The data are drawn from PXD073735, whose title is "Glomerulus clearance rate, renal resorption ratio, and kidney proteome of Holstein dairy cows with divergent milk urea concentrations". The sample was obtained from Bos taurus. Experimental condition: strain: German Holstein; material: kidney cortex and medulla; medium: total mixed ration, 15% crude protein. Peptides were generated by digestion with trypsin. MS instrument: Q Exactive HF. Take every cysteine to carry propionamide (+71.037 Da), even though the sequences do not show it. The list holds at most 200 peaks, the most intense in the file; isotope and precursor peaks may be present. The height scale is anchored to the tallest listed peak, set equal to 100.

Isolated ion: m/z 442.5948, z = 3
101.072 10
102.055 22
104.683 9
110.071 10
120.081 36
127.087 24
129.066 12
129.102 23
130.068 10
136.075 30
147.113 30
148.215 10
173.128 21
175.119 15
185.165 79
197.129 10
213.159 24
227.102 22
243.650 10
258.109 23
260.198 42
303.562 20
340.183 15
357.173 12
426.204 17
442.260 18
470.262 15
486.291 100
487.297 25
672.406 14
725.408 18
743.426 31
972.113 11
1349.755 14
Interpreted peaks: 147.113 y1+ +K; 260.198 y2+ +L; 486.291 y4+ +PE; 243.650 y4++; 743.426 y7+ +GSL; 213.159 b2+ +VI; 470.262 b5+ +AGE; 129.102 y1-H2O+; 725.408 y7-H2O+; 185.165 a2+; 101.072 int AG-CO; 129.066 int AG; 227.102 int PE; 258.109 int AGE; 102.055 immonium E; 487.297 y4+ isotope
Match: VIAGELGSLPELK
Posterior probability: 99%
Formula: C60H104N14O19; Matched intensity: 62%; Bond coverage: 6 of 12; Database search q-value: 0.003; Protein match: Leucine--tRNA ligase, cytoplasmic (LARS1, A0A3S5ZPT9); Residues: 971-983; Order not shown by the fragments: V1-I2, A3-E5, G7-L9, P10-E11